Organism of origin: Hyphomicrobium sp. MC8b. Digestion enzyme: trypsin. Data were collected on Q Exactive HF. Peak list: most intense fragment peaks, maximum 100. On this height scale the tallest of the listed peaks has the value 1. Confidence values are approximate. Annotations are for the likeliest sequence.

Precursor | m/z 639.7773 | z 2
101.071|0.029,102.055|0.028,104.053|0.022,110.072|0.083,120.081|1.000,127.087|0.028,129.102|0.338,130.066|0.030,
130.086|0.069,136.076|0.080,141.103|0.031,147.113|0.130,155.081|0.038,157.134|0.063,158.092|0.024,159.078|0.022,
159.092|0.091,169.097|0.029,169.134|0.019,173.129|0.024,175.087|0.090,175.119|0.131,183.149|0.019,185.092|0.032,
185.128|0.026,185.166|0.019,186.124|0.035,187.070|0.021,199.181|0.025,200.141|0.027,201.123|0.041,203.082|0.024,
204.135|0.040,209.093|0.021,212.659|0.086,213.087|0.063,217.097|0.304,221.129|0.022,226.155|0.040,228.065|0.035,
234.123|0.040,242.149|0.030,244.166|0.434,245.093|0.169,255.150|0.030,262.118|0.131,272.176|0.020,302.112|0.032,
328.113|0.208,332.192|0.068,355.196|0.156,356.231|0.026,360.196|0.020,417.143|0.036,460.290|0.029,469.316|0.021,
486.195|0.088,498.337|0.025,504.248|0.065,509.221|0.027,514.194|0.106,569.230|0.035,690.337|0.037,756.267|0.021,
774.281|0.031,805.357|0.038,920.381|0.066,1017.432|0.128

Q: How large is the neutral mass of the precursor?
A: Subtract 1.00728 from the m/z and multiply the result by 2: 1277.540 Da.

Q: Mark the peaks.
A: y1 147.113, y2 244.166, y4 504.248, y6 805.357, y7 920.381, y8 1017.432, y8++ 509.221, b2 262.118, y1-H2O 129.102, y1-NH3 130.086, y2-H2O 226.155, y3-H2O 355.196, b2-NH3 245.093, a2 234.123, internal PD-CO 185.092, internal PD 213.087, internal DW 302.112, internal PDD 328.113, internal DDW 417.143, internal PDDW 514.194, internal PDDWME 774.281, immonium E 102.055, immonium M 104.053, immonium F 120.081, immonium W 159.092

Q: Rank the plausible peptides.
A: FNPDDWMEPK
Chance of being right: 99%

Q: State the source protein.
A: 3-oxoacyl-[acyl-carrier-protein] synthase 2 (SAMN04488557_3993, A0A1I7NWC0, Hyphomicrobium facile), residues 62 to 71 (not unique: other genes encoding it, 1).